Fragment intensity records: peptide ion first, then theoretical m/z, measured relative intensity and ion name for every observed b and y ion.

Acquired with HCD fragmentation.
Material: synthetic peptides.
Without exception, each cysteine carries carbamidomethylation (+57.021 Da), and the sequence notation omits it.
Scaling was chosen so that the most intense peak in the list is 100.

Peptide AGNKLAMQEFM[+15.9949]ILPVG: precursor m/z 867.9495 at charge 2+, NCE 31
272.1605 100 y3
371.2037 8 b4
385.2445 12 y4
484.2878 11 b5
545.7711 12 b10^2
555.3250 13 b6
619.2888 19 b11^2
686.3654 12 b7
814.4240 11 b8
1090.5350 10 b10
1237.5704 10 b11
1350.6544 8 b12
1463.7385 17 b13

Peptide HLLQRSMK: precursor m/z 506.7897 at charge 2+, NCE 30
147.1128 100 y1
251.1503 63 b2
433.7369 9 b7^2
649.3450 17 y5
735.4260 4 b6
762.4291 89 y6
875.5131 40 y7

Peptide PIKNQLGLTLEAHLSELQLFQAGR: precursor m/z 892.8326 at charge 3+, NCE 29
175.1190 32 y1
211.1441 26 b2
303.1775 14 y3
339.2391 19 b3
578.3045 31 y5
691.3886 16 y6
694.4246 33 b6
699.8781 27 y12^2
708.4039 27 b13^2
735.3966 14 y13^2
764.9459 16 b14^2
819.4471 31 y7
856.4600 28 y15^2
906.9838 19 y16^2
963.5258 16 y17^2
992.0366 44 y18^2
993.5546 15 b18^2
1048.5786 37 y19^2
1061.5739 24 y9
1112.6079 11 y20^2
1148.6058 100 y10
1169.6293 43 y21^2
1233.6768 16 y22^2
1261.6899 44 y11
1398.7488 19 y12

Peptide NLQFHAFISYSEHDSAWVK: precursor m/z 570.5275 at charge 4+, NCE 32
147.1128 100 y1
228.1343 26 b2
246.1812 30 y2
356.1823 19 b6^2
421.7114 26 y7^2
432.2605 7 y3
503.2976 5 y4
529.7487 21 y9^2
590.3297 20 y5
592.9374 27 b15^3
592.9495 27 y15^3
611.2804 29 y10^2
641.9724 7 y16^3
654.7964 75 y11^2
678.6429 30 b17^3
684.6585 12 y17^3
705.3566 28 y6
711.3384 46 y12^2
722.3532 6 y18^3
784.8726 21 y13^2
820.3912 27 y14^2
842.4155 25 y7
858.4257 5 b7
888.9025 16 b15^2
888.9207 16 y15^2
971.4581 15 y8
1058.4901 18 y9
1308.5854 7 y11

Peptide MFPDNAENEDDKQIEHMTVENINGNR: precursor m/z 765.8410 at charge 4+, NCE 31
175.1190 28 y1
279.1162 75 b2
346.1833 49 y3
460.2263 48 y4
573.3104 15 y5
633.3110 9 y16^3
642.8093 20 y11^2
687.3533 39 y6
816.3959 54 y7
891.9494 18 y15^2
895.7317 24 y23^3
915.4643 35 y8
928.0826 100 y24^3
949.4629 15 y16^2
1016.5120 54 y9
1128.5192 17 y19^2
1147.5525 25 y10
1284.6113 14 y11
1285.5804 13 y22^2

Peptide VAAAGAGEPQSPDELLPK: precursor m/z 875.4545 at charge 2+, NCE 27
147.1128 2 y1
171.1128 7 b2
242.1499 15 b3
244.1656 31 y2
313.1870 6 b4
357.2496 6 y3
370.2085 37 b5
441.2456 13 b6
498.2671 5 b7
562.3033 14 y10^2
627.3097 30 b8
719.3646 3 y14^2
724.3624 2 b9
754.8832 7 y15^2
790.4017 7 y16^2
811.4560 11 y7
852.4210 3 b10
898.4880 9 y8
939.4531 3 b11
1026.5466 2 y9
1123.5994 100 y10
1252.6420 7 y11
1309.6635 29 y12
1380.7006 6 y13
1393.6594 3 b15
1437.7220 13 y14
1506.7434 3 b16
1508.7592 2 y15

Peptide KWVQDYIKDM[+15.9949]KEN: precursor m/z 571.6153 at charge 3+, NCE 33
133.0608 100 y1
262.1034 11 y2
315.1815 20 b2
390.1983 23 y3
390.6815 32 y6^2
414.2500 17 b3
528.7551 19 y8^2
537.2337 25 y4
542.3085 6 b4
588.8060 18 b9^2
650.2979 22 y10^2
652.2607 31 y5
657.3355 66 b5
662.3237 19 b10^2
699.8321 41 y11^2
726.3712 10 b11^2
780.3557 59 y6
792.8718 36 y12^2
820.3988 28 b6
893.4397 13 y7
933.4828 15 b7
1171.5299 9 y9

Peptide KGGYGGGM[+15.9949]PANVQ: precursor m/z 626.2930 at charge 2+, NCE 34
147.0764 100 y1
186.1237 18 b2
243.1452 1 b3
246.1448 34 y2
289.1401 1 b7^2
360.1878 2 y3
362.6578 35 b8^2
406.2085 5 b4
411.1842 11 b9^2
446.7027 13 b10^2
463.2299 4 b5
503.7242 6 b11^2
520.2514 4 b6
528.2776 12 y5
553.2584 18 b12^2
577.2729 18 b7
724.3083 95 b8
821.3610 2 b9
892.3982 18 b10
1006.4411 33 b11
1105.5095 7 b12